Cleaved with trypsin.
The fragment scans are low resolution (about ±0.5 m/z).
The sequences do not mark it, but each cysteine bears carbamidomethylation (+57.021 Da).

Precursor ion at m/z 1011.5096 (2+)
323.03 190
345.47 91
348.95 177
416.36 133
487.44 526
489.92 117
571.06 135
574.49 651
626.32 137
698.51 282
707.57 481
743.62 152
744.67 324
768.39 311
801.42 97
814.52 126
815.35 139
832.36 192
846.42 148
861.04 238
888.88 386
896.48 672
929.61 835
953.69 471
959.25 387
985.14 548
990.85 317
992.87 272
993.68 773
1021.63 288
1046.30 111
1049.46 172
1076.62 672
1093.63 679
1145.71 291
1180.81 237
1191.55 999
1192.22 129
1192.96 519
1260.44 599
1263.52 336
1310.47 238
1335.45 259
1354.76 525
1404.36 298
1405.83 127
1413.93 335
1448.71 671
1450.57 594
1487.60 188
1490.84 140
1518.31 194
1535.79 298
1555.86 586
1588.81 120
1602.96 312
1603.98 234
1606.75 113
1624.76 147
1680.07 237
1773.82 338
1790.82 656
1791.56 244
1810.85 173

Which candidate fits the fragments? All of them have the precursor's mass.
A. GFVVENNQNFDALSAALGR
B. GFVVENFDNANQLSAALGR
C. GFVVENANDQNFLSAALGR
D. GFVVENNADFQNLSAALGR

D

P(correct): 99%
Peak labels:
ion	m/z
y3	345.47
y4	416.36
y5	487.44
y6	574.49
y8	801.42
b8-NH3	814.52
y9	929.61
y10	1076.62
b10	1093.63
y11	1191.55
b12	1335.45
b13	1448.71
y14	1490.84
b14	1535.79
b15-H2O	1588.81
b15	1606.75
b17	1790.82